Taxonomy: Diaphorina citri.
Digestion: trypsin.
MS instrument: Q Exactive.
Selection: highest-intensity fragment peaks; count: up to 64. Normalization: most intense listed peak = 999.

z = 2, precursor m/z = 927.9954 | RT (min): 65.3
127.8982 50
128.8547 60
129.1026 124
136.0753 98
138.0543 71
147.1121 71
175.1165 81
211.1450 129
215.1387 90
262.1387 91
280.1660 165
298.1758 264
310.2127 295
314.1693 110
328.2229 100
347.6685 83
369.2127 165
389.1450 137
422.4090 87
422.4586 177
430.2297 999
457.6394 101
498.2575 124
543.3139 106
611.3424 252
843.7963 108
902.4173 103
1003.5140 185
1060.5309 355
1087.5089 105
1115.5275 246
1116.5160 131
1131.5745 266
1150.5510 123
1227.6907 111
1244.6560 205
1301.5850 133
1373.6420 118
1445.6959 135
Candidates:
1) LPSLAELAGPEYALPADK, 0.99
Calculated mass: 1853.9775 Da
Precursor error: -0.7 ppm
Matched intensity: 58%
Cleavages seen: 10 of 17
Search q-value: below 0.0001
Protein: Pyrimidodiazepine synthase-like (LOC103519641, A0A3Q0JJD0)
Position in protein: 150-167
Taxon: Diaphorina citri
Stretches of unproven order: L1-P2, L4-E6, P10-A13, P15-A16
Labelled peaks:
mz,ion
147.1121,y1+
262.1387,y2+
430.2297,y4+
543.3139,y5+
1003.5140,y9+
1060.5309,y10+
1131.5745,y11+
1244.6560,y12+
211.1450,b2+
298.1758,b3+
611.3424,b6+
129.1026,y1-H2O+
280.1660,b3-H2O+
314.1693,LAE internal
369.2127,PSLA internal
498.2575,PSLAE internal
136.0753,Y immonium